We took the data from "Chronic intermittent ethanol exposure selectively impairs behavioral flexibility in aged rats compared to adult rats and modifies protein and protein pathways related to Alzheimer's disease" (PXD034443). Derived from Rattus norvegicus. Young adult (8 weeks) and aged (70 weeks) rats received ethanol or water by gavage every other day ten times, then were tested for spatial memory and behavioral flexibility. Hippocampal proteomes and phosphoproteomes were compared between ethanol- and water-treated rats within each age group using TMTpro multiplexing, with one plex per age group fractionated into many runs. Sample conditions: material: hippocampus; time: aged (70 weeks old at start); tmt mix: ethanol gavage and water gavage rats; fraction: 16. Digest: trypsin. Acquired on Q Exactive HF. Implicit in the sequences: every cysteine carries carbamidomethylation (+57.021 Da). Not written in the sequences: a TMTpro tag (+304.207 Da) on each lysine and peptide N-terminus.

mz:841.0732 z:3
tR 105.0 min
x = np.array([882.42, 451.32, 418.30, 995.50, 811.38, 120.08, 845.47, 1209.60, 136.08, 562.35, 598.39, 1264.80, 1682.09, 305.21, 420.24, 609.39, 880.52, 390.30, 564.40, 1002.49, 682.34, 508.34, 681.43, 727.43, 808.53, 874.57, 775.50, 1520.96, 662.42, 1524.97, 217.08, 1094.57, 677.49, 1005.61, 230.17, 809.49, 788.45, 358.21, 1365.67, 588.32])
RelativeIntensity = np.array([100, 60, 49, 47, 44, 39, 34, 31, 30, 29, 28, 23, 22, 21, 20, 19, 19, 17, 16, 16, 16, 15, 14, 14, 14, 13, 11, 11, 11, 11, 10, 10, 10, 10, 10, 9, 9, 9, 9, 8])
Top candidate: N[Deamidated]FDEALVDYFCDEFK (confidence 99%)
Molecular formula: C103[13C]14H167N19[15N]4O36S; Calculated mass: 2520.2016 Da; Mass error: -1.5 ppm; Bonds covered: 11 of 14; Organism: Rattus norvegicus; Neutral mass: 2520.198 Da; Order not shown by the fragments: F2-D3, Y9-F10, C11-D12
Peak assignments:
451.32  y1+
598.39  y2+
727.43  y3+
1002.49  y5+
420.24  b1+
682.34  b3+
811.38  b4+
882.42  b5+
995.50  b6+
1094.57  b7+
1209.60  b8+
120.08  imm. F
136.08  imm. Y
305.21  cleaved tag